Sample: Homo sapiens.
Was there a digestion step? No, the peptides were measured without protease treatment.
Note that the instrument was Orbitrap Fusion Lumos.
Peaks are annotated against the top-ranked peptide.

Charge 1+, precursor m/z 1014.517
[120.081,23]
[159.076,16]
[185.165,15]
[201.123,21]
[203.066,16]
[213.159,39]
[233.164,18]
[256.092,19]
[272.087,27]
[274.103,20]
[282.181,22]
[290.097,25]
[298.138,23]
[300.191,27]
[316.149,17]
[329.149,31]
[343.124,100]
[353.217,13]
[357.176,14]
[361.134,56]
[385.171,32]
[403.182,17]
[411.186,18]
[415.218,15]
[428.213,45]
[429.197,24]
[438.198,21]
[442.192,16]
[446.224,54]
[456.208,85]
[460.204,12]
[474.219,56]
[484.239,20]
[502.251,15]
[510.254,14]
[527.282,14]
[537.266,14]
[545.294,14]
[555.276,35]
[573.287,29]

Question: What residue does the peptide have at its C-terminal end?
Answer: The residue is tyrosine (Y).

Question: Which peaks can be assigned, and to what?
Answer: 329.15 (y_2+ +FY); 159.08 (b_2+ +AS); 274.10 (b_3+ +D); 361.13 (b_4+ +S); 474.22 (b_5+ +I); 573.29 (b_6+ +V); 343.12 (b_4-H2O+); 456.21 (b_5-H2O+); 555.28 (b_6-H2O+); 446.22 (a_5+); 545.29 (a_6+); 185.17 (int IV-CO); 201.12 (int SI); 203.07 (int SD); 213.16 (int IV); 272.09 (int SDS-H2O); 282.18 (int SIV-H2O); 290.10 (int SDS); 298.14 (int DSI-H2O); 300.19 (int SIV); 316.15 (int DSI); 403.18 (int SDSI); 415.22 (int DSIV); 120.08 (imm(F))

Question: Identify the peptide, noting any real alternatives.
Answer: ASDSIVLFY
Assignment confidence: 99%

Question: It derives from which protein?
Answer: Thioredoxin domain-containing protein 16 (TXNDC16, Q9P2K2), residues 407 to 415.

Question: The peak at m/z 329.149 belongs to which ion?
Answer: The ion observed at m/z 329.149 is y_2+. It represents the last 2 residues (FY), charge 1+.

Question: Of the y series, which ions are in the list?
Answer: y2.

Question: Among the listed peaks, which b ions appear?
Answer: b2, b3, b4, b5 and b6.